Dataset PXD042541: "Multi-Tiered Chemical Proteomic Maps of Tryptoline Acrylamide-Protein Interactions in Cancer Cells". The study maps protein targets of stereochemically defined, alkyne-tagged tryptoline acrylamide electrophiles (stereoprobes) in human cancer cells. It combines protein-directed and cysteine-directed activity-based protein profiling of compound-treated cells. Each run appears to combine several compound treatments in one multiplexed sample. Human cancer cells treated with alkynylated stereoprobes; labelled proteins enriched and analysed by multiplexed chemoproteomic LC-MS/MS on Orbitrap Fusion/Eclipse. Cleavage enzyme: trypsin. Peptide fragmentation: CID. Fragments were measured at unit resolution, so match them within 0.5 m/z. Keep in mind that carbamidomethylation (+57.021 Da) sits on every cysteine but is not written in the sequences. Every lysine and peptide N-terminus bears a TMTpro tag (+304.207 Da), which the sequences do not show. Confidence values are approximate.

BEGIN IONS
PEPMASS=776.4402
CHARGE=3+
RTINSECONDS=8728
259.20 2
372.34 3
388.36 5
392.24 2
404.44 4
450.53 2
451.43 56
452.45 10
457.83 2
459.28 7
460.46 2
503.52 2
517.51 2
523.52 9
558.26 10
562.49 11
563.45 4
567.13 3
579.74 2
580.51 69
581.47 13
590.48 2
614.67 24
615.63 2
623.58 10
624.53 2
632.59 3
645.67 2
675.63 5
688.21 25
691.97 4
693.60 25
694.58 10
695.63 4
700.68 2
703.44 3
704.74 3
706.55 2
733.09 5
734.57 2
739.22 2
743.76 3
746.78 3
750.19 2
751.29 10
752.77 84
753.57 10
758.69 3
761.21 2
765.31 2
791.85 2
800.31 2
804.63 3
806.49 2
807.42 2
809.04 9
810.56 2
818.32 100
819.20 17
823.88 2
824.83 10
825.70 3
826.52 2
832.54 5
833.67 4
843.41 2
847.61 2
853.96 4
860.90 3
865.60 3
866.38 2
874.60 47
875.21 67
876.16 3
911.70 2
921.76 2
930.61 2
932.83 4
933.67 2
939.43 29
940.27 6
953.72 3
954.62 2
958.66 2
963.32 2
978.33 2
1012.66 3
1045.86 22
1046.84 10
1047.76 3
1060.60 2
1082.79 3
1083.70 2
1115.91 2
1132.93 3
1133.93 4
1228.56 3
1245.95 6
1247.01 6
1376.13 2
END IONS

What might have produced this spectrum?
VLQTADISIEEMIEK [0.99]

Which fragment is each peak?
451.43 → y1
580.51 → y2
693.60 → y3
1082.79 → y6
404.44 → b1
517.51 → b2
1045.86 → b7
523.52 → b7++
567.13 → b8++
1245.95 → b9
623.58 → b9++
688.21 → b10++
752.77 → b11++
818.32 → b12++
874.60 → b13++
939.43 → b14++
562.49 → y2-H2O
675.63 → y3-H2O
614.67 → b9-H2O++
809.04 → b12-H2O++
865.60 → b13-H2O++
452.45 → y1 13C
581.47 → y2 13C
694.58 → y3 13C
1046.84 → b7 13C
1083.70 → y6 13C

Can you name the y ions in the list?
y1, y2, y3 and y6.

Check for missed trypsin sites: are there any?
It has none.

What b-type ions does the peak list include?
b1, b2, b7, b8, b9, b10, b11, b12, b13 and b14.